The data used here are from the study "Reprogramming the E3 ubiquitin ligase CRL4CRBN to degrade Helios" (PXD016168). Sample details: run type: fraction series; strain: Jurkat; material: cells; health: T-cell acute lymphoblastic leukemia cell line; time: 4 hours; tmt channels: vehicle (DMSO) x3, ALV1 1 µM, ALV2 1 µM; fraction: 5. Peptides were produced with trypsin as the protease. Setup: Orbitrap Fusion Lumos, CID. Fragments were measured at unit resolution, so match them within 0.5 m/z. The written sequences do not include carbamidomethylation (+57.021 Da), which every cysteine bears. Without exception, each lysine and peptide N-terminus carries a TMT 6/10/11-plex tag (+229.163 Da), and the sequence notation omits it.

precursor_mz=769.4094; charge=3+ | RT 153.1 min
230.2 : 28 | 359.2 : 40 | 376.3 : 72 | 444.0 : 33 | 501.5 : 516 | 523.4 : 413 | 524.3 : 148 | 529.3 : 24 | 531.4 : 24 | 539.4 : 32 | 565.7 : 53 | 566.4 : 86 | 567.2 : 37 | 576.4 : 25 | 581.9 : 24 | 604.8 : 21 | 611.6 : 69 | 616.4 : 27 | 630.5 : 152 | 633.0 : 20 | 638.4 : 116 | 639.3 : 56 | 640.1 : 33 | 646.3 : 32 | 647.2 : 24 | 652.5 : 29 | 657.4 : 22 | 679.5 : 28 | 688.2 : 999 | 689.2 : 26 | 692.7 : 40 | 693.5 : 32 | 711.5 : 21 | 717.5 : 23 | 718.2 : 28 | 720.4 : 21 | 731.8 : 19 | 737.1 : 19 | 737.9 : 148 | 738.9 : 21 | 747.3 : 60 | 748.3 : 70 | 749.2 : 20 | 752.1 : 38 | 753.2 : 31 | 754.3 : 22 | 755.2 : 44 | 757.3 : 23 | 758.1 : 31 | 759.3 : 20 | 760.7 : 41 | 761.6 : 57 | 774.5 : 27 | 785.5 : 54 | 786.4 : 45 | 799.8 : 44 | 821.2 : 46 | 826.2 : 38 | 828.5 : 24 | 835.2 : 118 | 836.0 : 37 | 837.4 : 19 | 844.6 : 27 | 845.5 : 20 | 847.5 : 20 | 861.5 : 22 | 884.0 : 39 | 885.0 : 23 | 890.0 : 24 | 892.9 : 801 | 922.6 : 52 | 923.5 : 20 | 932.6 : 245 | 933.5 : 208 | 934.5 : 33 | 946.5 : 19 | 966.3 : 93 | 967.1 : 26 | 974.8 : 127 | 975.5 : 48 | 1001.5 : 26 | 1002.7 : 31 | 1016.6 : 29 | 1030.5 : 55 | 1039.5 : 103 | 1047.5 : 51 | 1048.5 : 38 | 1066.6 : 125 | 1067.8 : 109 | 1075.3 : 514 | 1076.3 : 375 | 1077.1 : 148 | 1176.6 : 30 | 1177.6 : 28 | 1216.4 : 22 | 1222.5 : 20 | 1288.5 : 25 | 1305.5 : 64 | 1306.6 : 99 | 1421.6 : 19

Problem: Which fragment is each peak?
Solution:
376.3,y1 +K
523.4,y2 +F
638.4,y3 +D
785.5,y4 +F
932.6,y5 +F
1047.5,y6 +D
1176.6,y7 +E
1305.5,y8 +E
974.8,y12++
529.3,b3 +EGL
1001.5,b5 +KD
501.5,b5++
630.5,b7++ +EE
688.2,b8++ +D
835.2,b10++ +FF
892.9,b11++ +D
966.3,b12++ +F
639.3,y3 M+1
1048.5,y6 M+1
1177.6,y7 M+1

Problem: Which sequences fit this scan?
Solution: EGLKDEEDFFDFK [99%]

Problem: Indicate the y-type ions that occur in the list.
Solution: y1, y2, y3, y4, y5, y6, y7, y8 and y12.

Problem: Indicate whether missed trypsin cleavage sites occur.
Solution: 1 skipped, after K4.

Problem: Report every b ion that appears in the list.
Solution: b3, b5, b7, b8, b10, b11 and b12.